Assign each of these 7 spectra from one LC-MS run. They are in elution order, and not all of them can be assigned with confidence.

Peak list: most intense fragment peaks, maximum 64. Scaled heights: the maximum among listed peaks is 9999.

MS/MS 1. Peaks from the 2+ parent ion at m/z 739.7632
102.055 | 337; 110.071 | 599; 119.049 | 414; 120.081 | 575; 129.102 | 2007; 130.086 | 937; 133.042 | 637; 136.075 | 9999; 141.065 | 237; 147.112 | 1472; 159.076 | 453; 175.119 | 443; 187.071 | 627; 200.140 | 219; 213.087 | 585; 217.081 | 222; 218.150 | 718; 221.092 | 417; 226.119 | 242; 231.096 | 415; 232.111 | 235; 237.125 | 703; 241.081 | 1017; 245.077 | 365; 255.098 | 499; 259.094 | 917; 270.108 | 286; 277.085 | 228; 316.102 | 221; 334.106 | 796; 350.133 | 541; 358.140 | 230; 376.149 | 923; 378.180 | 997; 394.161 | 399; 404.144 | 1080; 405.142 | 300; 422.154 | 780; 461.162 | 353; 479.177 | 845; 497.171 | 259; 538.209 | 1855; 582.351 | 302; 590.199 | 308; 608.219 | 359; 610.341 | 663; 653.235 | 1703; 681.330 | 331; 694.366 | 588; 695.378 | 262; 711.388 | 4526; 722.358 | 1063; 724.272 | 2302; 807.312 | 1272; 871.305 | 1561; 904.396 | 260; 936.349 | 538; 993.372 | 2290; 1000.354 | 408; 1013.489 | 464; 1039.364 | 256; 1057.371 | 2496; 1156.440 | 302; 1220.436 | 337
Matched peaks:
147.11	y1
218.15	y2
378.18	y3
538.21	y4
653.24	y5
724.27	y6
871.31	y7
1000.35	y8
1057.37	y9
1220.44	y10
259.09	b2
422.15	b3
479.18	b4
608.22	b5
129.10	y1-H2O
130.09	y1-NH3
200.14	y2-H2O
807.31	y7-CH4SO
936.35	y8-CH4SO
993.37	y9-CH4SO
1039.36	y9-H2O
1156.44	y10-CH4SO
241.08	b2-H2O
404.14	b3-H2O
461.16	b4-H2O
102.06	a1
231.10	a2
394.16	a3
159.08	internal GE-CO
187.07	internal GE
221.09	internal YG
277.09	internal EM[+15.9949]
334.11	internal GEM[+15.9949]
350.13	internal T[+27.9949]YG
405.14	internal GEM[+15.9949]A
497.17	internal YGEM[+15.9949]
133.04	Imm-C(cam)
136.08	Imm-Y
Candidate peptides:
#1 ET[+27.9949]YGEM[+15.9949]ADC[+57.0215]C[+57.0215]AK, tentative, 60%
#2 [+27.9949]-ETYGEM[+15.9949]ADC[+57.0215]C[+57.0215]AK, speculative, 30%
Protein's organism: Homo sapiens

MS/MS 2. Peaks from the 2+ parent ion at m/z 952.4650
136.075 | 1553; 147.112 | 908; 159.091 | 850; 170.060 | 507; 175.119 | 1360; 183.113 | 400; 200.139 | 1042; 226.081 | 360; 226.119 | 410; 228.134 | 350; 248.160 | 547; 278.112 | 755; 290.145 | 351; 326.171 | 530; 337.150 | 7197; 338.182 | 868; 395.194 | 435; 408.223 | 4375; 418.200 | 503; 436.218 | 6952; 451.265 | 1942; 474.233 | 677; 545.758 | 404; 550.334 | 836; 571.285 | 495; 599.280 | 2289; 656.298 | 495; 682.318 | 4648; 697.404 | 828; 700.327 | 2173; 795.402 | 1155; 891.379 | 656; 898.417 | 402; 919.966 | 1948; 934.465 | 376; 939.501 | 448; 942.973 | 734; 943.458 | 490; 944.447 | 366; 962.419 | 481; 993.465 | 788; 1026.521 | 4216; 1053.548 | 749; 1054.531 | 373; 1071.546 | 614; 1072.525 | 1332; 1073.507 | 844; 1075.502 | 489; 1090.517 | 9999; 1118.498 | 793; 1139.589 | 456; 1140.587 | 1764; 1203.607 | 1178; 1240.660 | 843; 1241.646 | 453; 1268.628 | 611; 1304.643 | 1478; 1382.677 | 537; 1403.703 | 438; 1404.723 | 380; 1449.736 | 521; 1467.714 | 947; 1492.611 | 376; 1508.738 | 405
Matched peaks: no assignments
Candidate peptides: no peptide assigned

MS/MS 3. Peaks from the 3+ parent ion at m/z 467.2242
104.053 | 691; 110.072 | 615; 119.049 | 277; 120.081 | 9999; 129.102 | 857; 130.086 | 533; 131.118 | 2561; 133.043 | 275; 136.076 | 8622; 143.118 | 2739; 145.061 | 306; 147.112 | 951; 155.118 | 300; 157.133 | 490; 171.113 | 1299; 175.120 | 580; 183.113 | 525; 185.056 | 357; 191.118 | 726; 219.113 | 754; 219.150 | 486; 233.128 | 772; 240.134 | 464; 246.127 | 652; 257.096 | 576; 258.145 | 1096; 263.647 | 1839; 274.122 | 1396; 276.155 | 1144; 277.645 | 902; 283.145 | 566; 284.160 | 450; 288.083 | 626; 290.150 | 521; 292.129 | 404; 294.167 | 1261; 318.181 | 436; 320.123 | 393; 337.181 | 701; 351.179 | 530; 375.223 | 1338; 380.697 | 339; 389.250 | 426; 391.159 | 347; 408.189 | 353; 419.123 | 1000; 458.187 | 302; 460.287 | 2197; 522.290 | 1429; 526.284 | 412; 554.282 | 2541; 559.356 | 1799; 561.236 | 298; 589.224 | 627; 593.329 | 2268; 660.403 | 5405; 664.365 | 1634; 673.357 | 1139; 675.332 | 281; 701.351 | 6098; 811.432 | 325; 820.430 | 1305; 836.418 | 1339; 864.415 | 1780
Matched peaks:
147.11	y1
276.16	y2
375.22	y3
522.29	y4
593.33	y5
664.37	y6
811.43	y7
171.11	b2
589.22	b5
129.10	y1-H2O
130.09	y1-NH3
258.15	y2-H2O
143.12	a2
561.24	a5
290.15	internal FAA
318.18	internal AFV
391.16	internal D[+57.0215]FA
419.12	internal MDD[+57.0215]
104.05	Imm-M
120.08	Imm-F
Candidate peptides:
#1 AVMDD[+57.0215]FAAFVEK, speculative, 30%
#2 AVMD[+57.0215]DFAAFVEK, speculative, 30%
#3 AVM[+57.0215]DDFAAFVEK, speculative, 10%

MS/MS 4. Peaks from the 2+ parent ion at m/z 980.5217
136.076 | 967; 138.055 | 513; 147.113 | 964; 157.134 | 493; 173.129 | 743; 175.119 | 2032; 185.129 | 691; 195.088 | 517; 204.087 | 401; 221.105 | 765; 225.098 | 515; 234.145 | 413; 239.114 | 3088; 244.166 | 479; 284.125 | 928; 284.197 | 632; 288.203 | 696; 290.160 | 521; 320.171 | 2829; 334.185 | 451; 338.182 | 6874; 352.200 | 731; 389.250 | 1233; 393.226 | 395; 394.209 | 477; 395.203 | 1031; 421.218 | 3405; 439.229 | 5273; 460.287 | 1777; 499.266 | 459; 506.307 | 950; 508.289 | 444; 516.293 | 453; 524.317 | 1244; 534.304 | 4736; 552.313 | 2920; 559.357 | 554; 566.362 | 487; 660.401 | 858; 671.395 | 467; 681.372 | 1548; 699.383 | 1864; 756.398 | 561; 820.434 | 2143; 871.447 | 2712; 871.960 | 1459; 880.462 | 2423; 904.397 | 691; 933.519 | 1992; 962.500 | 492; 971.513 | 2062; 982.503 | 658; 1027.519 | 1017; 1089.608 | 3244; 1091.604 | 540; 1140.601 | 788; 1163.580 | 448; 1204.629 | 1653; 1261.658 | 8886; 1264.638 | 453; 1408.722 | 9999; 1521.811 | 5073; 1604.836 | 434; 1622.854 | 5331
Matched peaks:
175.12	y1
288.20	y2
389.25	y3
460.29	y4
559.36	y5
660.40	y6
820.43	y7
933.52	y8
1089.61	y9
1204.63	y10
1261.66	y11
1408.72	y12
1521.81	y13
1622.85	y14
880.46	y15++
338.18	b3
439.23	b4
552.31	b5
699.38	b6
756.40	b7
1027.52	b9
1140.60	b10
1604.84	y14-H2O
320.17	b3-H2O
421.22	b4-H2O
534.30	b5-H2O
681.37	b6-H2O
173.13	a2
524.32	a5
971.51	precursor-H2O++
221.11	internal HT-H2O
239.11	internal HT
334.19	internal LHT-H2O
352.20	internal LHT
499.27	internal HTLF
Candidate peptides:
#1 SLHTLFGDK[+27.9949]LC[+57.0215]TVATLR, good, 90%
Mass error: +2.1 ppm
Matched intensity: 82%
Protein's organism: Homo sapiens

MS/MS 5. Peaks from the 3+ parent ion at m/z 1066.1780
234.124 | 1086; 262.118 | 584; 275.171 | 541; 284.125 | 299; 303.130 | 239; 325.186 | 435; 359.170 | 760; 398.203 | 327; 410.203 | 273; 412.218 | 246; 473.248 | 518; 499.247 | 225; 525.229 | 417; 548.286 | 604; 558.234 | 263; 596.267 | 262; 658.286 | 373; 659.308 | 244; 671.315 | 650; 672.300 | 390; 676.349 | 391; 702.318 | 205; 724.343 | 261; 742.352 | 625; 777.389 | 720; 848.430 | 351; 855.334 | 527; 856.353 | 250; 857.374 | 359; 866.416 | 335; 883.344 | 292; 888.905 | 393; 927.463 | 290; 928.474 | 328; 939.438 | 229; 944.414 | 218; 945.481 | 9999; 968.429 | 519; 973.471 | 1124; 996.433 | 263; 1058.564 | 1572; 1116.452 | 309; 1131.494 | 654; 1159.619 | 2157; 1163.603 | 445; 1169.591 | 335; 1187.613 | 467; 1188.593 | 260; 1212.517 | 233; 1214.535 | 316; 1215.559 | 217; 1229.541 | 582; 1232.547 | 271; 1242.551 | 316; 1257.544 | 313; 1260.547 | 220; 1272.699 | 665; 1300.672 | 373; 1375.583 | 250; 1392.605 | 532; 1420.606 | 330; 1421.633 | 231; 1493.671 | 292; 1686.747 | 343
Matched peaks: no assignments
Candidate peptides: unknown

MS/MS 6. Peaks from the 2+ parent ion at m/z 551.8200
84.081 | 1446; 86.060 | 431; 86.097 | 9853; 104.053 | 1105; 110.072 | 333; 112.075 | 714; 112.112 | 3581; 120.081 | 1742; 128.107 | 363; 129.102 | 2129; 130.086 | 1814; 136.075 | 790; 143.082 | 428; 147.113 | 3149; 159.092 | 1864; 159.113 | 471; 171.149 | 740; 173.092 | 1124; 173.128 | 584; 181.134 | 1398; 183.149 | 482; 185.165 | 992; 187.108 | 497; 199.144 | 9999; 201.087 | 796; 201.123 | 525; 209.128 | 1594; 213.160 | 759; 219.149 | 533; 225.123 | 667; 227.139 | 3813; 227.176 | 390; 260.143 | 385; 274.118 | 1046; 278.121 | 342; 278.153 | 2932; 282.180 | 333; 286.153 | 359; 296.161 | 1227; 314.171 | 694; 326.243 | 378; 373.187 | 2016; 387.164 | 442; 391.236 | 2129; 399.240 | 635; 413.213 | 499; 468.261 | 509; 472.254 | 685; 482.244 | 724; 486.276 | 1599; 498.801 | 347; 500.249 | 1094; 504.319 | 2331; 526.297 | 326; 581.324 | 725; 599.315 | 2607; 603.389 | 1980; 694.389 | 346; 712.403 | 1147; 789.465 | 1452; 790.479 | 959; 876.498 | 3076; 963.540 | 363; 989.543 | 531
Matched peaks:
147.11	y1
278.15	y2
391.24	y3
504.32	y4
603.39	y5
789.47	y6
876.50	y7
963.54	y8
227.14	b2
314.17	b3
500.25	b4
599.32	b5
712.40	b6
129.10	y1-H2O
130.09	y1-NH3
260.14	y2-H2O
209.13	b2-H2O
296.16	b3-H2O
482.24	b4-H2O
694.39	b6-H2O
112.11	a1
199.14	a2
472.25	a4
185.17	internal VL-CO
213.16	internal VL
227.18	internal LL
274.12	internal SW
286.15	internal WV
326.24	internal VLL
373.19	internal SWV
399.24	internal WVL
84.08	Imm-K-NH3
86.10	Imm-L/I
104.05	Imm-M
159.09	Imm-W
Candidate peptides:
#1 [+26.0157]-LSSWVLLMK, good, 85%
Mass error: -0.2 ppm
Matched intensity: 78%
Protein's organism: Homo sapiens

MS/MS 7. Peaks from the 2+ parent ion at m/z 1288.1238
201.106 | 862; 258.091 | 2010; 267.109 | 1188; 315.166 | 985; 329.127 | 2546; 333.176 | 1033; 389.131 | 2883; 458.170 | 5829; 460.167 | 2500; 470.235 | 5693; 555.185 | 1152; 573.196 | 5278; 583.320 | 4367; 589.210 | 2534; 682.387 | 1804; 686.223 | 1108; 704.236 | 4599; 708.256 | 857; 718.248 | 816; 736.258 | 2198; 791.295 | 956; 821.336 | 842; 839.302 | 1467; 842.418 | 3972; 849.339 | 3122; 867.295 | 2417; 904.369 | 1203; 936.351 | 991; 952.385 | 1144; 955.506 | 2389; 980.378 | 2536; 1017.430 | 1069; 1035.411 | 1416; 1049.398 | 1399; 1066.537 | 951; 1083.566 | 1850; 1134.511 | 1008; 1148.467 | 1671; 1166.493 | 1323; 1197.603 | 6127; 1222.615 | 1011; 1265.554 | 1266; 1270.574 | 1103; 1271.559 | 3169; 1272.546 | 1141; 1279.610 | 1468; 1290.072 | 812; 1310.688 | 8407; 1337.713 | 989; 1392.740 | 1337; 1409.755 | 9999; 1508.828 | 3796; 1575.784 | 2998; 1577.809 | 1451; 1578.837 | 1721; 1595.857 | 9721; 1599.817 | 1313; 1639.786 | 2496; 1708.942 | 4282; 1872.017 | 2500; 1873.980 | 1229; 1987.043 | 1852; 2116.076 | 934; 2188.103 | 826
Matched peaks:
333.18	y2
470.24	y3
583.32	y4
682.39	y5
842.42	y6
955.51	y7
1083.57	y8
1197.60	y9
1310.69	y10
1409.76	y11
1508.83	y12
1595.86	y13
1708.94	y14
1872.02	y15
1987.04	y16
2116.08	y17
389.13	b3
460.17	b4
589.21	b5
704.24	b6
867.30	b7
980.38	b8
1166.49	b10
1265.55	b11
315.17	y2-H2O
1066.54	y8-NH3
1392.74	y11-NH3
1578.84	y13-NH3
686.22	b6-H2O
1049.40	b9-H2O
1148.47	b10-H2O
201.11	a2
839.30	a7
952.39	a8
1279.61	precursor-NH3++
258.09	internal PC[+57.0215]
329.13	internal PC[+57.0215]A
458.17	internal PC[+57.0215]AE
573.20	internal PC[+57.0215]AED
736.26	internal PC[+57.0215]AEDY
Candidate peptides:
#1 MPC[+57.0215]AEDYLSVVLNQLC[+57.0215]VLHE[+57.0215]K, fair, 70%

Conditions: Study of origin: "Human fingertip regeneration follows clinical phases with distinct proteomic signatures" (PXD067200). Sample species: Homo sapiens. Sample conditions: material: wound fluid; clinical group: fingertip amputation wound; treatment: silicone finger cap. Proteolysis was carried out with trypsin. Spectra from Q Exactive HF.